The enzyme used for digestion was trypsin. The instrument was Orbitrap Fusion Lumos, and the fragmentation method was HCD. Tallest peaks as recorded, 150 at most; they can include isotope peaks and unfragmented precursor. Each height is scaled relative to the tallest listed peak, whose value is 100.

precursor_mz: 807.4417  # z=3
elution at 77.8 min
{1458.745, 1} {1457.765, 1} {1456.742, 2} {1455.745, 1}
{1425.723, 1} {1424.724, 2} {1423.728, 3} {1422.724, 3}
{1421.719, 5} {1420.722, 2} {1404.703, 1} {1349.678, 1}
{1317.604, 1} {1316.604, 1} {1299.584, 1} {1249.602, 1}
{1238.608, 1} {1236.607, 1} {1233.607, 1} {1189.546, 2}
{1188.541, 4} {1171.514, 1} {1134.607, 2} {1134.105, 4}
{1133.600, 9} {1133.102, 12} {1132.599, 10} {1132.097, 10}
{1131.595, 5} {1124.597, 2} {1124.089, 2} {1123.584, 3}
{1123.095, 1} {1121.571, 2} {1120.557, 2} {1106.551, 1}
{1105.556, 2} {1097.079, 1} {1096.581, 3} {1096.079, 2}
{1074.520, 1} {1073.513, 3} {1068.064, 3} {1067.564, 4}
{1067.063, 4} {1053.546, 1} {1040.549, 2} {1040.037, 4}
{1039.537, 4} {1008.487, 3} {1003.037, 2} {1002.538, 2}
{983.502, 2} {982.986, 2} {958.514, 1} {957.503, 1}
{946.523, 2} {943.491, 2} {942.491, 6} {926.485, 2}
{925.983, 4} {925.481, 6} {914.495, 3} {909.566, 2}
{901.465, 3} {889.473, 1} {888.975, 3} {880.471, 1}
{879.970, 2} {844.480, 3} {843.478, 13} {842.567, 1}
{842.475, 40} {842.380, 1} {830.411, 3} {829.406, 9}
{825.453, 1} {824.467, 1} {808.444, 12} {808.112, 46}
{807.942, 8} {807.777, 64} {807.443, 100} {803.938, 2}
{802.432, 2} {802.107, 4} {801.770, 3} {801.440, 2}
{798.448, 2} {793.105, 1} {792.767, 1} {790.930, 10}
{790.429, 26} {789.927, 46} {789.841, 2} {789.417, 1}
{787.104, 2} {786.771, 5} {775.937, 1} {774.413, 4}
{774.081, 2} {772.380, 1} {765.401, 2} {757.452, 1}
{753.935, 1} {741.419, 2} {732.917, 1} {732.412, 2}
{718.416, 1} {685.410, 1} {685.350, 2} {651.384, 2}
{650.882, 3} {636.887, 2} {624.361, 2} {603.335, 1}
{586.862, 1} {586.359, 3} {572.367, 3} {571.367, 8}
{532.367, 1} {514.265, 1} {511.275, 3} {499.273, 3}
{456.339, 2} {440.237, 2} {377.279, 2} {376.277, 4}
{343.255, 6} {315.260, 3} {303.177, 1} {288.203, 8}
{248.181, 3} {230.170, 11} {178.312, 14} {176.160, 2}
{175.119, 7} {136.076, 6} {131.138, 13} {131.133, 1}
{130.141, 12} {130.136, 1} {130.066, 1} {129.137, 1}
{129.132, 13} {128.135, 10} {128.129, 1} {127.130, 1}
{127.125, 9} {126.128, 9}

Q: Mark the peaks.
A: y1 +R at 175.119 | y2 +L at 288.203 | y7 at 842.475 | y8 +D at 957.503 | y9 +Y at 1120.557 | y10 +E at 1249.602 | y11^2 +K[TMT6plex] at 803.938 | y13^2 +NE at 925.481 | y14^2 +D at 982.986 | y15^2 +I at 1039.537 | b1 +[TMT6plex]-L at 343.255 | b2 +I at 456.339 | b3 +D at 571.367 | b4 +N at 685.410 | b6^2 +EK[TMT6plex] at 586.359 | b7^2 +E at 650.882 | b8^2 +Y at 732.412 | b9^2 +D at 789.927 | b11^2 +PT at 888.975 | b13^2 +LN at 1002.538 | b14^2 +E at 1067.063 | y4-NH3 at 514.265 | y7-H2O at 824.467 | y7-NH3 at 825.453 | b11-H2O^2 at 879.970 | a1 at 315.260 | p-H2O^3 at 801.440 | p^3 at 807.443 | int K[TMT6plex]EYD at 765.401 | Y immonium at 136.076 | whole tag at 230.170 | tag reporter at 126.128 | tag reporter at 127.125 | tag reporter at 127.130 | tag reporter at 128.129 | tag reporter at 128.135 | tag reporter at 129.132 | tag reporter at 129.137 | tag reporter at 130.136 | tag reporter at 130.141 | tag reporter at 131.133 | tag reporter at 131.138 | b3 iso1 at 572.367 | b6^2 iso1 at 586.862 | b7^2 iso1 at 651.384 | b8^2 iso1 at 732.917 | b9^2 iso1 at 790.429 | b9^2 iso2 at 790.930 | p-H2O^3 iso1 at 801.770 | p-H2O^3 iso2 at 802.107 | p^3 iso1 at 807.777 | p^3 iso2 at 808.112 | p^3 iso3 at 808.444 | y7 iso1 at 843.478 | y7 iso2 at 844.480 | b11-H2O^2 iso1 at 880.471 | b11^2 iso1 at 889.473 | y13^2 iso1 at 925.983 | y13^2 iso2 at 926.485 | y8 iso1 at 958.514 | b13^2 iso1 at 1003.037 | y15^2 iso1 at 1040.037 | b14^2 iso1 at 1067.564 | b14^2 iso2 at 1068.064 | y9 iso1 at 1121.571

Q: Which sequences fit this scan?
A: {"[TMT6plex]-LIDNEK[TMT6plex]EYDPTLNELR": 0.99}

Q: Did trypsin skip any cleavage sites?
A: Cleavage was missed after K6, for a total of 1.

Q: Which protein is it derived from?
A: Chromo domain-containing protein LHP1 (LHP1, Q946J8), residues 252 to 267; it is shared, with other genes numbering 4.

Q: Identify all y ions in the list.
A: y1, y2, y7, y8, y9, y10, y11, y13, y14 and y15.